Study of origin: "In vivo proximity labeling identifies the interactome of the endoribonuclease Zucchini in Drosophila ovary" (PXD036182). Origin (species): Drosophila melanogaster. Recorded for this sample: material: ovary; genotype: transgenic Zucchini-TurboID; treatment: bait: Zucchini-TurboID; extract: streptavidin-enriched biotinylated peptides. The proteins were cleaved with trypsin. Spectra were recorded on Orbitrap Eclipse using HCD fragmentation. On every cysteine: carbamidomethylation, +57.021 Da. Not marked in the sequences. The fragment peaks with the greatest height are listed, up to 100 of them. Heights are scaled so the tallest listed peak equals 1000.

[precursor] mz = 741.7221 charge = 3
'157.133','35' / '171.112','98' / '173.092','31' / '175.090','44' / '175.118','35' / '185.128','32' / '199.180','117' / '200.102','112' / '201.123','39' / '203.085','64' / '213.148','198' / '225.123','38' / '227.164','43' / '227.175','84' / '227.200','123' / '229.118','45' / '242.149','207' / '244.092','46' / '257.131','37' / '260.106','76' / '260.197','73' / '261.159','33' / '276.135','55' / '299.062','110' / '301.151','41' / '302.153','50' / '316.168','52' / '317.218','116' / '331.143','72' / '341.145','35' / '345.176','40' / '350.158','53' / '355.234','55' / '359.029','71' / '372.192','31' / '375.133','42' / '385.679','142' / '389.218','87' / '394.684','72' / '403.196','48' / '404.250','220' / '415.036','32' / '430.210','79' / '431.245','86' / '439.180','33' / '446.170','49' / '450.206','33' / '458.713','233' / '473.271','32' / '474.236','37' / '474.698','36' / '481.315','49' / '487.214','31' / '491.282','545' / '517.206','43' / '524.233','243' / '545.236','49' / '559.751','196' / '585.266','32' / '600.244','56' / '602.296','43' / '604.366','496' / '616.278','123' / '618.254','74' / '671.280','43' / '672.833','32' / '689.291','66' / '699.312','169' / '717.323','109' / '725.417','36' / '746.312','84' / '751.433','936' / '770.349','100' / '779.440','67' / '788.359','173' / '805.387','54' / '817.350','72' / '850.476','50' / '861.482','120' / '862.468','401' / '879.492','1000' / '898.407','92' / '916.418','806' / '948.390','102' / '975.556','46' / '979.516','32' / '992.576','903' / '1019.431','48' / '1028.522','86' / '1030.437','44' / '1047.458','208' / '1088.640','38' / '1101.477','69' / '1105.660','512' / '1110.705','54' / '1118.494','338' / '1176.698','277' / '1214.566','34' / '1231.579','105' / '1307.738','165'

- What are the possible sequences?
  {"VAMQDATAQMALLQFISSGLK": "confident"}

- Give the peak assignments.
  - y8, 879.49
- y7, 751.43
- y9, 992.58
- b9, 916.42
- y5, 491.28
- y10, 1105.66
- y6, 604.37
- y8-NH3, 862.47
- b11, 1118.49
- y11, 1176.70
- y4, 404.25
- b10, 1047.46
- int LQ, 242.15
- b8, 788.36
- b7-H2O, 699.31
- y12, 1307.74
- b6, 616.28
- y8-H2O, 861.48
- int LL-CO, 199.18
- y3, 317.22
- int AQ, 200.10
- b7, 717.32
- b12, 1231.58
- b8-H2O, 770.35
- b2, 171.11
- b9-H2O, 898.41
- int LQF, 389.22
- y8-H2O^2, 431.25
- int LL, 227.18
- b4, 430.21
- int MQ, 260.11
- y2, 260.20
- int AMQ, 331.14
- b11-NH3, 1101.48
- int AM, 203.09
- int QF, 276.14
- int LLQ, 355.23
- int MAL, 316.17
- b3, 302.15
- b5, 545.24
- int AMQD, 446.17
- int QD, 244.09
- y9-NH3, 975.56
- b10-NH3, 1030.44
- int AM-CO, 175.09
- int MQD, 375.13
- int TAQ, 301.15
- int ISSG, 345.18
- int IS, 201.12
- y10-NH3, 1088.64
- int AL-CO, 157.13
- int FI, 261.16
- y5-H2O, 473.27
- int AL, 185.13
- int AT, 173.09

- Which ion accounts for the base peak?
  The peak at m/z 879.492 is the ion y8, which here means the last 8 residues (QFISSGLK), charge 1+.